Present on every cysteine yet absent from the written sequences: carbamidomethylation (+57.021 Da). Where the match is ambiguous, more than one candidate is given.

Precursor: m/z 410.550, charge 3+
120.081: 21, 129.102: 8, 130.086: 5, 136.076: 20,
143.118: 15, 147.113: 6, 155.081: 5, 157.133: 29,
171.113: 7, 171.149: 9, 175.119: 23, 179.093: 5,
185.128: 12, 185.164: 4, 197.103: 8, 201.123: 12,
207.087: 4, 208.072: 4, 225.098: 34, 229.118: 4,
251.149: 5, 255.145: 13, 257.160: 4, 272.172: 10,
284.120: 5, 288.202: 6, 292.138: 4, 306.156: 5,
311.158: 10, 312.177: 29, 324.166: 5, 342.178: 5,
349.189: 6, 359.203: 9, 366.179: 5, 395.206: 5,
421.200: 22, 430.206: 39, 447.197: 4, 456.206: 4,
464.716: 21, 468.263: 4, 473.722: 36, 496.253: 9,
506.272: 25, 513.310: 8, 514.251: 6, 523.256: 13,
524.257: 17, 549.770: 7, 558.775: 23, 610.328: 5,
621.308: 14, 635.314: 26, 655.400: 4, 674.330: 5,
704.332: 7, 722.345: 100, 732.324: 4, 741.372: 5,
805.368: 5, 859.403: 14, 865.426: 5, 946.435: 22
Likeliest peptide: LAVSHSEFSPR
Estimated probability: 90%
Monoisotopic mass: 1228.6200 Da; Share of listed intensity explained: 69%; Taxon: Homo sapiens; Precursor neutral mass: 1228.628 Da
Matched peaks: 120.081: imm F, 143.118: internal AV-28, 157.133: a2, 171.113: internal AV, 175.119: y1, 185.128: b2, 197.103: internal SH-28, 207.087: internal SH-18, 225.098: internal SH, 255.145: y2-17, 272.172: y2, 306.156: internal VSH-18, 324.166: internal VSH, 342.178: y3-17, 359.203: y3, 395.206: internal AVSH, 421.200: y7-18^2, 430.206: y7^2, 464.716: y8-18^2, 473.722: y8^2, 506.272: y4, 514.251: y9-18^2, 523.256: y9^2, 549.770: y10-18^2, 558.775: y10^2, 635.314: y5, 704.332: y6-18, 722.345: y6, 859.403: y7, 946.435: y8

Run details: The sample was obtained from Homo sapiens. Experimental condition: run type: fraction series; strain: HEK293; material: cells; dose: 250 µg peptide; fraction: 06. The fragments were produced by HCD.